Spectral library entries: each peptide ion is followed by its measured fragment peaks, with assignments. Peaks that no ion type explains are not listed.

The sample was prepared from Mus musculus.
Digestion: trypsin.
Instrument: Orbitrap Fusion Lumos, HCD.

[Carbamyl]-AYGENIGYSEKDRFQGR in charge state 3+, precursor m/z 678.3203
136.075 : 47 "imm(Y)"
175.119 : 5 "y1"
189.086 : 5 "internal SE-28"
217.082 : 6 "internal SE"
221.091 : 4 "internal YG"
250.118 : 4 "a2"
278.113 : 13 "b2"
301.115 : 4 "internal GEN"
335.133 : 8 "b3"
350.135 : 5 "internal YGE"
453.744 : 7 "y7^2"
464.176 : 6 "b4"
561.786 : 6 "y9^2"
640.308 : 8 "y16^3"
643.318 : 6 "y10^2"
671.828 : 70 "y11^2"
672.639 : 8 "prec-17^3"
728.364 : 32 "y12^2"
776.877 : 6 "y13-17^2"
785.393 : 34 "y13^2"
841.406 : 8 "y14-17^2"
849.913 : 18 "y14^2"
869.416 : 6 "y15-18^2"
869.908 : 19 "y15-17^2"
878.423 : 100 "y15^2"
951.443 : 6 "y16-17^2"
959.958 : 47 "y16^2"
1104.564 : 9 "y9-18"
Estimated confidence: 85%